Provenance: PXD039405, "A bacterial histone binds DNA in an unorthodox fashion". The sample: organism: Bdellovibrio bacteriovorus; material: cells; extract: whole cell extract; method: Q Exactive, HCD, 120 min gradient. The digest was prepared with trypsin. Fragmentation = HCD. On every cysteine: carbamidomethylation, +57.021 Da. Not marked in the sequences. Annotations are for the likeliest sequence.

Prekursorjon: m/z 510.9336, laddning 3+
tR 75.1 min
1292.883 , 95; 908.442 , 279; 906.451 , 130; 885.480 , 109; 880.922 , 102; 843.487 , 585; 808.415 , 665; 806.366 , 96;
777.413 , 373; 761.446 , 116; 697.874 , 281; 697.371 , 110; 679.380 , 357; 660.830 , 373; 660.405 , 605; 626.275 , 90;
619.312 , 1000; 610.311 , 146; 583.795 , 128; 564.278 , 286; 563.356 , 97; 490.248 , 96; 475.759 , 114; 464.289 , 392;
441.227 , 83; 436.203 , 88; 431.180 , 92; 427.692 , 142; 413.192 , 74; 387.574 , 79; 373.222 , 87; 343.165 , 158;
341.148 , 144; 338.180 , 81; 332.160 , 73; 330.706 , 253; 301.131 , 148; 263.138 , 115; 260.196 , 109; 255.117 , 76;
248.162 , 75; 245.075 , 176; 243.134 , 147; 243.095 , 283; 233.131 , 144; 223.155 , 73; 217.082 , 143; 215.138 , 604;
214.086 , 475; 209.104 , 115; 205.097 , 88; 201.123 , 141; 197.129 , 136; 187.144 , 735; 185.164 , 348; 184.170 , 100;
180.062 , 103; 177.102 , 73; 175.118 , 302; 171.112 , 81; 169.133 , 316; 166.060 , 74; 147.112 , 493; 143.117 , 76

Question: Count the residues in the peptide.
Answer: Residues: 14.

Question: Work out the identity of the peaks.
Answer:
147.11,y1
255.12,b4²⁺
260.20,y2
301.13,b2
330.71,y6²⁺
436.20,b8²⁺
464.29,y4
563.36,y5
660.41,y6
761.45,y7

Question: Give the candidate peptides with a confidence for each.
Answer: YHAHGFGTPVGFLK (confident)

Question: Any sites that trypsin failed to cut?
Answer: No, none.